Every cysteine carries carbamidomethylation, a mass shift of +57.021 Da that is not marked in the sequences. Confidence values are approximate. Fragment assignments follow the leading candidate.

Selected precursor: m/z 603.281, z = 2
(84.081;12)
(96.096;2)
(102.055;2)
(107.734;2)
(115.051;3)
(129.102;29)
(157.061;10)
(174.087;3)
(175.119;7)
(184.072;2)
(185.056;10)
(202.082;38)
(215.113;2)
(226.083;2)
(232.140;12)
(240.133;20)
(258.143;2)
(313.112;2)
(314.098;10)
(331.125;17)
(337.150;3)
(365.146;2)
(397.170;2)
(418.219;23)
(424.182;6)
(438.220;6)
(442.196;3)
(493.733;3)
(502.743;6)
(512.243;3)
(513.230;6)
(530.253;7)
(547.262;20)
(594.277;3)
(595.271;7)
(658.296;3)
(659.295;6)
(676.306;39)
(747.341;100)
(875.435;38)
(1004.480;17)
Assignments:
| m/z | ion |
|---|---|
| 175.119 | y1 |
| 232.140 | y2 |
| 418.219 | y3 |
| 547.262 | y4 |
| 676.306 | y5 |
| 747.341 | y6 |
| 875.435 | y7 |
| 438.220 | y7++ |
| 1004.480 | y8 |
| 502.743 | y8++ |
| 202.082 | b2 |
| 331.125 | b3 |
| 530.253 | b5 |
| 659.295 | b6 |
| 215.113 | y2-NH3 |
| 658.296 | y5-H2O |
| 493.733 | y8-H2O++ |
| 184.072 | b2-H2O |
| 185.056 | b2-NH3 |
| 313.112 | b3-H2O |
| 314.098 | b3-NH3 |
| 442.196 | b4-NH3 |
| 512.243 | b5-H2O |
| 513.230 | b5-NH3 |
| 174.087 | a2 |
| 594.277 | p-H2O++ |
| 240.133 | internal EK-H2O |
| 258.143 | internal EK |
| 84.081 | imm. K-NH3 |
| 102.055 | imm. E |
Interpretation: SNEKAEEWGR
Match confidence: 99%
Molecular formula: C50H76N16O19; Backbone bonds with an ion: 8 of 9; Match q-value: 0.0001; From protein: Serum amyloid A-4 protein (SAA4, P35542); Location: 104-113; Species: Homo sapiens; Neutral mass: 1204.547 Da

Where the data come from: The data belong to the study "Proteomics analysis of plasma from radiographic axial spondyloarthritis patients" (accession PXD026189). In terms of species, the sample is from Homo sapiens. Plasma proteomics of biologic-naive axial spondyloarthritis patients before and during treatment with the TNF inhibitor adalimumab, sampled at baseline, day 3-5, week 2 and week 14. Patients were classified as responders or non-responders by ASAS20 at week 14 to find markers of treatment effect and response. The sample: material: depleted plasma; treatment: adalimumab; clinical group: axial spondyloarthritis, non-responder. Proteolysis: trypsin. Run on Q Exactive HF.